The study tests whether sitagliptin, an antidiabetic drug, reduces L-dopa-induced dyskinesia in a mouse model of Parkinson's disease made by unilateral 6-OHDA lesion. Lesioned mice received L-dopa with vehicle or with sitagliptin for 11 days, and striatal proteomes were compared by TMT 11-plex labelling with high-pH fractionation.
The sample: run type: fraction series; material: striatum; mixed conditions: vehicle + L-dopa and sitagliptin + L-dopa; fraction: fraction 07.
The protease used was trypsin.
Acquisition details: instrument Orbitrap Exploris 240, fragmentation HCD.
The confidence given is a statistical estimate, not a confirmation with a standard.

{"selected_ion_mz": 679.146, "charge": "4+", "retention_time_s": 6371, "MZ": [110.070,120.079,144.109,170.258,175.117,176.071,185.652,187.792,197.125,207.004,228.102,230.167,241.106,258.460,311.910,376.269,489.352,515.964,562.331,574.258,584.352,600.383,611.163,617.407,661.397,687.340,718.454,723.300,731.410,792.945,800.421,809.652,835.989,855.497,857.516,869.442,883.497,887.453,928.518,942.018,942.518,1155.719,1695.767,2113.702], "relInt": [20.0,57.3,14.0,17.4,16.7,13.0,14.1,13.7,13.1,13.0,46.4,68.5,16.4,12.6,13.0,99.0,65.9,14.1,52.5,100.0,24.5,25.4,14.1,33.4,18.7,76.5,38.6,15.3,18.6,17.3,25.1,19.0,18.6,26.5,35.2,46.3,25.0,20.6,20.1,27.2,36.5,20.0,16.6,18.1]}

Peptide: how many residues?
Residue count: 18.

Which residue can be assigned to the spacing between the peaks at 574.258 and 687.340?
The spacing comes out at 113.082. That corresponds to leucine or isoleucine (L/I), residue mass 113.084.

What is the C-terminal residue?
Lysine, K.

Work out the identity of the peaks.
{"cleaved tag": 230.167, "y1": 376.269, "y2": 489.352, "b3": 574.258, "int PK[+229.1629]E": 584.352, "y3-NH3": 600.383, "y3": 617.407, "b4": 687.340, "y4": 718.454, "b5": 800.421, "y11(2+)": 857.516, "b6-H2O": 869.442, "int PK[+229.1629]EIGE": 883.497, "b6": 887.453, "b13(2+)": 942.018, "b13(2+) 13C": 942.518}

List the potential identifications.
[+229.1629]-DNDLISLPK[+229.1629]EIGELTQLK[+229.1629], probability 0.99

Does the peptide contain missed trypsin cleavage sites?
1, located after K9.

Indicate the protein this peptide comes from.
Ras suppressor protein 1 (Rsu1, Q01730), residues 166 to 183.

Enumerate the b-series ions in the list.
b3, b4, b5, b6 and b13.